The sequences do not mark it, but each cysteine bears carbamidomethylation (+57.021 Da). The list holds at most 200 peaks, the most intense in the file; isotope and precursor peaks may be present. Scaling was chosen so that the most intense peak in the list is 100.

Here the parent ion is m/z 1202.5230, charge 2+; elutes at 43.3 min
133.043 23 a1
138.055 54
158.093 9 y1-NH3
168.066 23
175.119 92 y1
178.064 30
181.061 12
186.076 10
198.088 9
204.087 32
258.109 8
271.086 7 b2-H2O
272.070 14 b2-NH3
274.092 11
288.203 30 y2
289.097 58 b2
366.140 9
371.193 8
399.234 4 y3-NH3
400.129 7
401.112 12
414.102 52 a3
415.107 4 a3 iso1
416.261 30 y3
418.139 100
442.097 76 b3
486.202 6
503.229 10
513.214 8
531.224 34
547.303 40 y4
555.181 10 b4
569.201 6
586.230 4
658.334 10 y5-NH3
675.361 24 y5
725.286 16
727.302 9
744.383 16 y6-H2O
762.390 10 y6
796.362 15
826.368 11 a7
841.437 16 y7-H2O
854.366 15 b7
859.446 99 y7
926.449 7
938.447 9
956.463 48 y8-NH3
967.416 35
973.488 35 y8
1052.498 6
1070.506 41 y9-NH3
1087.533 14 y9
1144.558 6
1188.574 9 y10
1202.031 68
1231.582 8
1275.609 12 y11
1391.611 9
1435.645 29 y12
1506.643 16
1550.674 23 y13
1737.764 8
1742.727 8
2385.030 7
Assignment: CQEILSVDCSTNNPSQMQLR plus an aluminium ion in place of three protons (+23.958 Da), site not determined
Probability correct: 0.90
Observed mass: 2403.031 Da

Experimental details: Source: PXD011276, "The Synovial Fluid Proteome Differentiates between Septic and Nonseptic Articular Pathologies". Sample: Equus caballus. Recorded for this sample: material: synovial fluid; health: osteochondrosis; extract: ProteoMiner low-abundance protein enrichment, on-bead tryptic digest. Proteins were digested with trypsin. Data acquired on Q Exactive.